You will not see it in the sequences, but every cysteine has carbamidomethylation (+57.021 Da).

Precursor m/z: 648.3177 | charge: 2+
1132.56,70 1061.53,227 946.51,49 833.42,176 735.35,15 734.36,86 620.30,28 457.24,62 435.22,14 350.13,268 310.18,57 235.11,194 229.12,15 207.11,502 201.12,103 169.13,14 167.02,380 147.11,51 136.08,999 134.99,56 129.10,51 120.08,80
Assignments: 147.11 y1, 310.18 y2, 457.24 y3, 620.30 y4, 734.36 y5, 833.42 y6, 946.51 y7, 1061.53 y8, 1132.56 y9, 235.11 b2, 350.13 b3, 129.10 y1-H2O, 207.11 a2, 201.12 internal DI-CO, 229.12 internal DI, 120.08 imm F, 136.08 imm Y
Match: YADIVNYFYK
Match confidence: very strong, 99%
Precursor error: -2.0 ppm
Share of listed intensity explained: 86%
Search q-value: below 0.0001
Protein match: DNA (cytosine-5-)-methyltransferase (PP_3989, Q88FU3)
Protein positions: 128-137
Species: Pseudomonas putida
Order not shown by the fragments: none

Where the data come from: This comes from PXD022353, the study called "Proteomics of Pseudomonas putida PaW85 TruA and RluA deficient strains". The sample originates from Pseudomonas putida KT2440. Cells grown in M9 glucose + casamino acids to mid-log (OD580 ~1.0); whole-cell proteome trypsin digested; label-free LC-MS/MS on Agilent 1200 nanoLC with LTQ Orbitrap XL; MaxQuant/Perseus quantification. Sample conditions: strain: PaW85 (KT2440 isogenic); material: whole cells; genotype: rluA deletion; medium: M9 glucose + casamino acids; time: mid-log phase. The enzyme used for digestion was trypsin. Instrument used: LTQ Orbitrap XL.